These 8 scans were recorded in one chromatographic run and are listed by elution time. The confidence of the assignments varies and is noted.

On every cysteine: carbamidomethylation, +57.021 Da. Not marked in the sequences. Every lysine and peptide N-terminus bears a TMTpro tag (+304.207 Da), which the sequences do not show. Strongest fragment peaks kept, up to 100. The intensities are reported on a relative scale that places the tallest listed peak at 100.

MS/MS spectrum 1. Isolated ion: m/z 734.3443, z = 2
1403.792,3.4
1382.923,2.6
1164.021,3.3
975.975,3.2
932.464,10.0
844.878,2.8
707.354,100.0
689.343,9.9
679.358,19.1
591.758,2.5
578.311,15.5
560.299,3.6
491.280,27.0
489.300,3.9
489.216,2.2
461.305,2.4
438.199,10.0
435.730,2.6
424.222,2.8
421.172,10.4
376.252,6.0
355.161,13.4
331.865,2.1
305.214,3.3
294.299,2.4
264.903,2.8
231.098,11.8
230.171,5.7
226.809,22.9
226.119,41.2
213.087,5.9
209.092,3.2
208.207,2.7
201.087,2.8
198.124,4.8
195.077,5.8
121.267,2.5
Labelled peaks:
int PQ-CO: 198.124
int EA: 201.087
int ET-H2O: 213.087
int PQ: 226.119
int ET: 231.098
intact tag: 305.214
int EPQ: 355.161
b1: 376.252
b2: 491.280
b3-H2O: 560.299
b3: 578.311
a4: 679.358
b4-H2O: 689.343
b4: 707.354
b6: 932.464
Best candidate: ADSEPQETEAS, probability 0.65

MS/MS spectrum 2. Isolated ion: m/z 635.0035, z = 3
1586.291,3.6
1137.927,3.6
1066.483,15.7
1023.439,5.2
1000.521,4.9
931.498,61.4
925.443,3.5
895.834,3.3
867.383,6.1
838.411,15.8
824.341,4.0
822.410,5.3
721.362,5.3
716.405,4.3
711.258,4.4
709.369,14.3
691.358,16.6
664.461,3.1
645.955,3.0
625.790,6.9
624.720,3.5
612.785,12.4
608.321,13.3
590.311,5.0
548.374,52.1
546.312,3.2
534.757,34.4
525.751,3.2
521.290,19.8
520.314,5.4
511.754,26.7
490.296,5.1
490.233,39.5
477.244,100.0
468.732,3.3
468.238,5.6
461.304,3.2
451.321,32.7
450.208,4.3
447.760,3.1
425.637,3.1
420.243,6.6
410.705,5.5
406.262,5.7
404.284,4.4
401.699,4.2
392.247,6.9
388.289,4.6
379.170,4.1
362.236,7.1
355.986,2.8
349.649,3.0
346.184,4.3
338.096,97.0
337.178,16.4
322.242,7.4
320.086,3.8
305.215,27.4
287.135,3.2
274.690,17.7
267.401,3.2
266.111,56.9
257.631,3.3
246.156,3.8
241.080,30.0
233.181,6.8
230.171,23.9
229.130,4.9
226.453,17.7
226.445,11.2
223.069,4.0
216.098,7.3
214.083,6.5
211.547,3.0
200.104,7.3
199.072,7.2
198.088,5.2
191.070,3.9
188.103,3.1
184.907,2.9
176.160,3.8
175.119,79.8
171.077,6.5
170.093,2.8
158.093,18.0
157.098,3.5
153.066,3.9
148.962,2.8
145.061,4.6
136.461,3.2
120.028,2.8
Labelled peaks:
y2++: 274.690
intact tag: 305.215
b1: 406.262
y1: 451.321
b2: 521.290
y2: 548.374
b3-H2O: 590.311
b3: 608.321
b4-H2O: 691.358
b4: 709.369
b5: 838.411
b6: 925.443
Best candidate: TDSTESSGAQSPK, probability 0.95

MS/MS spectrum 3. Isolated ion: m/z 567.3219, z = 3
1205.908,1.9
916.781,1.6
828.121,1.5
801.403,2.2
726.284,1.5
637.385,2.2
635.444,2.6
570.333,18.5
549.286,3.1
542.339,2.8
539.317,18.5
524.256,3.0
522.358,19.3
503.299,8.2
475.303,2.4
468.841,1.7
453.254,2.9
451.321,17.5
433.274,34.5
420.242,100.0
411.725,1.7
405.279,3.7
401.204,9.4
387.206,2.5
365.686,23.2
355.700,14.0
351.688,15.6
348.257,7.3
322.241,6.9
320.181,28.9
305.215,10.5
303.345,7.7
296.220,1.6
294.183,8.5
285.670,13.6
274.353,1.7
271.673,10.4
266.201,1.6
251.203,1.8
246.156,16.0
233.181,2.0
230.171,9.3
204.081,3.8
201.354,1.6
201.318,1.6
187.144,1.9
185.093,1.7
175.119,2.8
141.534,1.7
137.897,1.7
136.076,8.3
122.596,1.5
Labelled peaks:
imm Y: 136.076
b2++: 285.670
intact tag: 305.215
b3++: 365.686
b4++: 401.204
a1: 405.279
b1: 433.274
y1: 451.321
y2: 522.358
b6-H2O++: 524.256
a2: 542.339
b2: 570.333
y3: 635.444
b4: 801.403
Best candidate: QHCAYTIAK, probability 0.90

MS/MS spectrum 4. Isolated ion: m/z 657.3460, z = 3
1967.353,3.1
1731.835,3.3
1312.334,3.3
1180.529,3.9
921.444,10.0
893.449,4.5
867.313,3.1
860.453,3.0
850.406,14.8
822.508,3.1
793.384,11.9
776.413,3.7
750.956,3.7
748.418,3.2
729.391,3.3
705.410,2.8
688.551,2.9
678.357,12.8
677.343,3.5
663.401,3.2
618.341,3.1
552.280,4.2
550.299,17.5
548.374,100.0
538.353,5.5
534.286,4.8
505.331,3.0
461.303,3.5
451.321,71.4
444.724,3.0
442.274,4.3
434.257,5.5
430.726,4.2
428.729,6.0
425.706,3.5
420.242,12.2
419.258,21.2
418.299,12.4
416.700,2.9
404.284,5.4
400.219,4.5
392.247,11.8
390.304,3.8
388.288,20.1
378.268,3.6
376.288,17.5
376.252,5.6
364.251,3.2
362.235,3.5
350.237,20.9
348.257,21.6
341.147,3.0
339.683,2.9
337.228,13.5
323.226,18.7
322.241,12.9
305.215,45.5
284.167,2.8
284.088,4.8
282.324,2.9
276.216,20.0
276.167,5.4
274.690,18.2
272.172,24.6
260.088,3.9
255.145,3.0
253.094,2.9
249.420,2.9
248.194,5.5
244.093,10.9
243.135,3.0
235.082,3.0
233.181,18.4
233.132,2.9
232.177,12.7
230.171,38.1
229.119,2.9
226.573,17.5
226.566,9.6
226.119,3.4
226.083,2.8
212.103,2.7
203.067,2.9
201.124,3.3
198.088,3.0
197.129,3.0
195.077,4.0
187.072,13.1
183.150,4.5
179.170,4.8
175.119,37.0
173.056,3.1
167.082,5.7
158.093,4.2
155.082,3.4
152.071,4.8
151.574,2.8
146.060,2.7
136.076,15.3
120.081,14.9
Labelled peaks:
int DGA: 244.093
int SDG: 260.088
y2++: 274.690
intact tag: 305.215
b1: 419.258
y1: 451.321
y2: 548.374
b2: 550.299
b3: 678.357
b4: 793.384
b5: 850.406
a6: 893.449
b6: 921.444
b9: 1180.529
Best candidate: NMQDGASDGEIPK, probability 0.99

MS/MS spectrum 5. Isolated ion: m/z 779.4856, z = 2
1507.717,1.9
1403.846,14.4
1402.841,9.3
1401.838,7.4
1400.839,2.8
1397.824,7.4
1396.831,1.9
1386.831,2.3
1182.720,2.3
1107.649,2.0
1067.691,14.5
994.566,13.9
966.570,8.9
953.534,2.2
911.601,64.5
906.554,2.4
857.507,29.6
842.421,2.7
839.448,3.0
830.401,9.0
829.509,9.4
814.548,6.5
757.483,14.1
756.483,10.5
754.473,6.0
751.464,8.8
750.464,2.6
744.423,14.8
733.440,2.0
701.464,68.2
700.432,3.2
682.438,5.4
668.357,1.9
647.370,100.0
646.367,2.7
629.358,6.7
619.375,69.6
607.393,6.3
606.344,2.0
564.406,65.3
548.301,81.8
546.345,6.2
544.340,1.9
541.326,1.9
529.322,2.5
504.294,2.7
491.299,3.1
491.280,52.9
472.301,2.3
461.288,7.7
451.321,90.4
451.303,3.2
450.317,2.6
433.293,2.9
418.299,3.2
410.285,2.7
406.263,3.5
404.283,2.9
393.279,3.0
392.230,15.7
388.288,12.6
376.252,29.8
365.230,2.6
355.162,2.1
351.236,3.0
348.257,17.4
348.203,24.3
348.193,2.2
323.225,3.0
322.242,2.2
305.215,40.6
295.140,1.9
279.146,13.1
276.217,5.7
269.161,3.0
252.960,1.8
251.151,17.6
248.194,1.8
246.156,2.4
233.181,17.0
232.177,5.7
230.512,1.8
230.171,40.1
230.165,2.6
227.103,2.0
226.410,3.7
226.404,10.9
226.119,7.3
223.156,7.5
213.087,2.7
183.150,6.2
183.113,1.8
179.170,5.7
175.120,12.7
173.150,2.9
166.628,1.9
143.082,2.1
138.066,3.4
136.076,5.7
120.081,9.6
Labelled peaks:
int IH-CO: 223.156
int IH: 251.151
intact tag: 305.215
int PIH: 348.203
a1: 348.257
b1: 376.252
y1: 451.321
int PIHL: 461.288
b2: 491.280
b3: 548.301
y2: 564.406
a4: 619.375
b4-H2O: 629.358
b4: 647.370
y3: 701.464
b5: 744.423
y4: 814.548
a6: 829.509
b6: 857.507
y5: 911.601
a7: 966.570
b7: 994.566
y7: 1067.691
b8: 1107.649
y8: 1182.720
Best candidate: ADGVPIHLK, probability 0.99

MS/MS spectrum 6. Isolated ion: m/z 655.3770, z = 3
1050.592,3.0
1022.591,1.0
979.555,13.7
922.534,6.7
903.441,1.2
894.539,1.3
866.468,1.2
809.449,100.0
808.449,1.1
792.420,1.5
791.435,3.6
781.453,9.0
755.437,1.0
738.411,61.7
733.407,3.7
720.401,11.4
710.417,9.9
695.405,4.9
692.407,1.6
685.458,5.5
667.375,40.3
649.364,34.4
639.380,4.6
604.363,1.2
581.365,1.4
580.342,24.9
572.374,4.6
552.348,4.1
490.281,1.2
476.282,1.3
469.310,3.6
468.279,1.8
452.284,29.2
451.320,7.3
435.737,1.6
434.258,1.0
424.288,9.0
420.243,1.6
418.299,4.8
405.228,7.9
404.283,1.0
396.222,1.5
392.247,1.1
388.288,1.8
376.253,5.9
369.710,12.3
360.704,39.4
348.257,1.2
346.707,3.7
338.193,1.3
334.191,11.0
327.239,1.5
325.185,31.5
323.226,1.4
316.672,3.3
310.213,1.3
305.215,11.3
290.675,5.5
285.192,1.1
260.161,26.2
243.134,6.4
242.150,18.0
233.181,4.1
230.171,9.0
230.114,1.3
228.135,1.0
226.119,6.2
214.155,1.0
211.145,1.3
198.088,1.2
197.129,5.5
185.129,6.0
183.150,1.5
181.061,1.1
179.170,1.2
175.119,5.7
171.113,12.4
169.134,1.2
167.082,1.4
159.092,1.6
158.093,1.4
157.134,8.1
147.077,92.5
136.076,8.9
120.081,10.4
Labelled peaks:
y1-NH3: 158.093
y1: 175.119
intact tag: 305.215
y6++: 334.191
y7++: 369.710
b1: 418.299
y3: 468.279
y6: 667.375
y7: 738.411
Best candidate: IKDTCAGAARHR, probability 0.50

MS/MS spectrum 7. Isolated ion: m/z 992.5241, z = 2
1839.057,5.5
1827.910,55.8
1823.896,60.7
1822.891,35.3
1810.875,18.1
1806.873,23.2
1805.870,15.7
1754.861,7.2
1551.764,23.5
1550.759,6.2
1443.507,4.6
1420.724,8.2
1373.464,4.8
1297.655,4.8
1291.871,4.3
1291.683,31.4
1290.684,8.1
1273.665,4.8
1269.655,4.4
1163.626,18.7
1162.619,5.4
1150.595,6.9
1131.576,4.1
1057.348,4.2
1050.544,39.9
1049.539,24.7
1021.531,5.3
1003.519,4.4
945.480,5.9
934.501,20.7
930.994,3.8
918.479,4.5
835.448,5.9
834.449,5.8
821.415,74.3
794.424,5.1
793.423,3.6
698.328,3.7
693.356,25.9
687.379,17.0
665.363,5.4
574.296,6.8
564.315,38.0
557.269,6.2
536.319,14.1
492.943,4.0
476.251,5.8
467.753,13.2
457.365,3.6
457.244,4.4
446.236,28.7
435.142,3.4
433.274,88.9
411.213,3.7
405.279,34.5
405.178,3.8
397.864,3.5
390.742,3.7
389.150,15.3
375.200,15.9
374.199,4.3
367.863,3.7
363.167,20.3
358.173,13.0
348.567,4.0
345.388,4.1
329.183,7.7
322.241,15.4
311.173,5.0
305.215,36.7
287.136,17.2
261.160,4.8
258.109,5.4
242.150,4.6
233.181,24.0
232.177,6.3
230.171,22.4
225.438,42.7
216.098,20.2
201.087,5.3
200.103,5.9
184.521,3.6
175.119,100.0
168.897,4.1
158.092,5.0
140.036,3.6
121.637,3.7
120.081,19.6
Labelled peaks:
imm F: 120.081
y1-NH3: 158.092
y1: 175.119
int QA: 200.103
int AE: 201.087
int SQ: 216.098
int QI: 242.150
int EQ: 258.109
int FL: 261.160
y2-NH3: 287.136
intact tag: 305.215
int QIS-H2O: 311.173
int QIS: 329.183
y3-NH3: 358.173
int SQF: 363.167
y3: 375.200
int MEQ: 389.150
a1: 405.279
b1: 433.274
y4: 446.236
int QISQ: 457.244
int ISQF: 476.251
a2: 536.319
y5-NH3: 557.269
b2: 564.315
y5: 574.296
a3: 665.363
y6: 687.379
b3: 693.356
a4: 793.423
a4 isotope: 794.424
b4: 821.415
y7: 834.449
y7 isotope: 835.448
b5: 934.501
y8-NH3: 945.480
b6-H2O: 1003.519
b6: 1021.531
y9: 1049.539
y9 isotope: 1050.544
b7-H2O: 1131.576
y10: 1162.619
y10 isotope: 1163.626
y11-NH3: 1273.665
y11: 1290.684
y11 isotope: 1291.683
y13: 1550.759
y13 isotope: 1551.764
Best candidate: QMEQISQFLQAAER as its M+1 isotope, probability 0.90

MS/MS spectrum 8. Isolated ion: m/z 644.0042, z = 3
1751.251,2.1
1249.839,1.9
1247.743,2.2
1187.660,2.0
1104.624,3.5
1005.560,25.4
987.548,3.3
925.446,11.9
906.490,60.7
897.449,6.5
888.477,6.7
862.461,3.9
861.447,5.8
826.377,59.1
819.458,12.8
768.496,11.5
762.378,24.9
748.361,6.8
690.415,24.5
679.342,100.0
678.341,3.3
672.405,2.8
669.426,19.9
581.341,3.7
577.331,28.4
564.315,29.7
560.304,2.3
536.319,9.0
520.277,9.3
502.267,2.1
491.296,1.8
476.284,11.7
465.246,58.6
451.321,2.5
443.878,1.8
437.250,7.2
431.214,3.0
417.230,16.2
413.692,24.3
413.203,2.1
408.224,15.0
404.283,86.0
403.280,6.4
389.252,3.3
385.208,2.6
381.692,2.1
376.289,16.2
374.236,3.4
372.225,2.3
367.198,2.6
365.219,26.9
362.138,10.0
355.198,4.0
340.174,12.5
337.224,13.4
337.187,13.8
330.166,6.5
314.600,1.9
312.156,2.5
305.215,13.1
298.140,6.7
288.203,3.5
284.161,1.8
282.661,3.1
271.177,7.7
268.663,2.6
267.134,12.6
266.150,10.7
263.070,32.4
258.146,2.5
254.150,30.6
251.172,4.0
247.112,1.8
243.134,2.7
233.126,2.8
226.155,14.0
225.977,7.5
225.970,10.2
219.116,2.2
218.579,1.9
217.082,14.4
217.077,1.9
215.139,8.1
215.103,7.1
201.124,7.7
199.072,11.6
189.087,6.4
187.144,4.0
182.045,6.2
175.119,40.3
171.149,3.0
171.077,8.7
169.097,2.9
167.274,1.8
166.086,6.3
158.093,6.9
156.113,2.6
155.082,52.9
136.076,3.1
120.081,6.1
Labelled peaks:
y1-NH3: 158.093
int TS-H2O: 171.077
y1: 175.119
int LT-CO: 187.144
int TS: 189.087
int SE-H2O: 199.072
int VD: 215.103
int LT: 215.139
int SE: 217.082
int M(+15.99)V-CO: 219.116
int EL: 243.134
int M(+15.99)V: 247.112
int DM(+15.99): 263.070
y2-NH3: 271.177
y2: 288.203
intact tag: 305.215
int SEL-H2O: 312.156
int SEL: 330.166
int VDM(+15.99): 362.138
y3-NH3: 372.225
y3: 389.252
int SELT: 431.214
a1: 437.250
b1: 465.246
y4: 476.284
a2: 536.319
y5-NH3: 560.304
b2: 564.315
y5: 577.331
y6-H2O: 672.405
b3: 679.342
y6: 690.415
b4-CH4SO: 762.378
y7: 819.458
b4: 826.377
b5-CH4SO: 861.447
y8-H2O: 888.477
a5: 897.449
y8: 906.490
b5: 925.446
y9-H2O: 987.548
y9: 1005.560
y10: 1104.624
y11-CH4SO: 1187.660
Best candidate: CVDM(+15.99)VVSELTSTIR, probability 0.99

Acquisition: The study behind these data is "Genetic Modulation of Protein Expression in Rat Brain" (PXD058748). Organism(s): Rattus norvegicus. Proteolysis was carried out with trypsin. Run on Orbitrap Fusion, fragmented with HCD.